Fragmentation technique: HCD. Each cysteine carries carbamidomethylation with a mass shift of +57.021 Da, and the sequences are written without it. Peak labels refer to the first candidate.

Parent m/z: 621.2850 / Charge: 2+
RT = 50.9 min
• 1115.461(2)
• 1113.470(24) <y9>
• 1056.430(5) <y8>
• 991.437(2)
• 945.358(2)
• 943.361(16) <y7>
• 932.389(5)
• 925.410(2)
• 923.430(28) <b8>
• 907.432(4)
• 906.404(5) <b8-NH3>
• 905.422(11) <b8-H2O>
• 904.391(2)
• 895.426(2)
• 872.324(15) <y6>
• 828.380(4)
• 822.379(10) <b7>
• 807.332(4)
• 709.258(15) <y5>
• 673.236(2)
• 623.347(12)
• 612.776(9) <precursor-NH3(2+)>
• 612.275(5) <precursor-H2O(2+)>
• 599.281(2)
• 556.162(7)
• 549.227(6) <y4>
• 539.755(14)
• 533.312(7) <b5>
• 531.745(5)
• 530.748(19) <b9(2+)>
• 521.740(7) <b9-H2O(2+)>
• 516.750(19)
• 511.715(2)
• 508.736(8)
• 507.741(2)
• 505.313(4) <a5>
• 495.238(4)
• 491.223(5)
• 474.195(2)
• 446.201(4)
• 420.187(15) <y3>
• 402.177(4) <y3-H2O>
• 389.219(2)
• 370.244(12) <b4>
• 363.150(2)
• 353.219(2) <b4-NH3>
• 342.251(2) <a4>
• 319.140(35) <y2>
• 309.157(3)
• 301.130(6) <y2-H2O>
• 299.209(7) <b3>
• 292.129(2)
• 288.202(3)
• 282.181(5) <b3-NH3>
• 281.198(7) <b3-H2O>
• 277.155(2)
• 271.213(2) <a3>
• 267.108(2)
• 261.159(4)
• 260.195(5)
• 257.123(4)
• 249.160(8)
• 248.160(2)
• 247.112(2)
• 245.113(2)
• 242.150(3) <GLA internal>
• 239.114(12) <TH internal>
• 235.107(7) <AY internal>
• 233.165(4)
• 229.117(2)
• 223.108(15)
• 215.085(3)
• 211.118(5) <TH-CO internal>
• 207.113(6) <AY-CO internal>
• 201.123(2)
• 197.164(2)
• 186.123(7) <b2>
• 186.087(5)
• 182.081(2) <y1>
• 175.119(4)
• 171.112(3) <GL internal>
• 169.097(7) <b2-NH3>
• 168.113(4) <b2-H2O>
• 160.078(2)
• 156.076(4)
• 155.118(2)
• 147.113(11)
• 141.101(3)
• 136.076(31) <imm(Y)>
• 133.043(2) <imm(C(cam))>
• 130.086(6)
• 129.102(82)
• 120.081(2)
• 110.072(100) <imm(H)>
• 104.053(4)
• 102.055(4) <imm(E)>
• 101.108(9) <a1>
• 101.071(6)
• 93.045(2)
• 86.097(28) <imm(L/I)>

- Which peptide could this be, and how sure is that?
  KGLAYCETHY - 99%

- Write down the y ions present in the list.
  y1, y2, y3, y4, y5, y6, y7, y8 and y9.

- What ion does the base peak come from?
  For m/z 110.072, the assignment is imm(H): the immonium ion of histidine.

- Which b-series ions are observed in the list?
  b2, b3, b4, b5, b7, b8 and b9.